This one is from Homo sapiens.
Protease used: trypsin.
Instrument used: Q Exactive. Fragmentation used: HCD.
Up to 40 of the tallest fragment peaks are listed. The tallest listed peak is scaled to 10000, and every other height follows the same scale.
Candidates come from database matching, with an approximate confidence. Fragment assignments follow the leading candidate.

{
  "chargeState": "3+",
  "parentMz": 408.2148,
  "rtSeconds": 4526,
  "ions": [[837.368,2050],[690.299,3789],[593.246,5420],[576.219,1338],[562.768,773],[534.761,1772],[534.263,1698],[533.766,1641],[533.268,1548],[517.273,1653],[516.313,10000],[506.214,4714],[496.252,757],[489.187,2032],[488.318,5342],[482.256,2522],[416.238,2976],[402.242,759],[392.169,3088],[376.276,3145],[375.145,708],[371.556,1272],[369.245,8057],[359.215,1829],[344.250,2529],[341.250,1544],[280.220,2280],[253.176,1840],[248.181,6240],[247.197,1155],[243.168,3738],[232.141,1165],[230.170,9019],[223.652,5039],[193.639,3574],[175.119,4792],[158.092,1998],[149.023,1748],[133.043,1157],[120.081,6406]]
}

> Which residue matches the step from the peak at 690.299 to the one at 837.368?
The residue mass of phenylalanine (F) is 147.068, which matches the gap of 147.069.

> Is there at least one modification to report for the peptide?
Affirmative: a TMT 6/10/11-plex tag on the N-terminus and carbamidomethylation on C6.

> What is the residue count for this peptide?
It contains 8 residues.

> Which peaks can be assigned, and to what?
b2-NH3 at 516.313; tag ion at 230.170; imm(F) at 120.081; y5 at 593.246; y1 at 175.119; y4 at 506.214; y6 at 690.299; b1++ at 193.639; y3 at 392.169; b5++ at 416.238; y7 at 837.368; y4-NH3 at 489.187; y1-NH3 at 158.092; b4++ at 359.215; y5-NH3 at 576.219; y2 at 232.141; imm(C(cam)) at 133.043; b6++ at 496.252; y3-NH3 at 375.145

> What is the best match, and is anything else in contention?
(tmt)-RFPSNC(cam)GR (99%)

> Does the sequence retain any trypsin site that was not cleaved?
The missed-cleavage count is 1, with no cut after R1.

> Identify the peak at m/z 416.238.
m/z 416.238 is identified as b5++, representing the first 5 residues (RFPSN), charge 2+.

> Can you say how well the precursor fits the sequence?
The computed m/z is 408.2153; the error is therefore -1.1 ppm.

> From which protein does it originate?
Phosphorylase b kinase regulatory subunit beta (PHKB, Q93100), residues 429 to 436.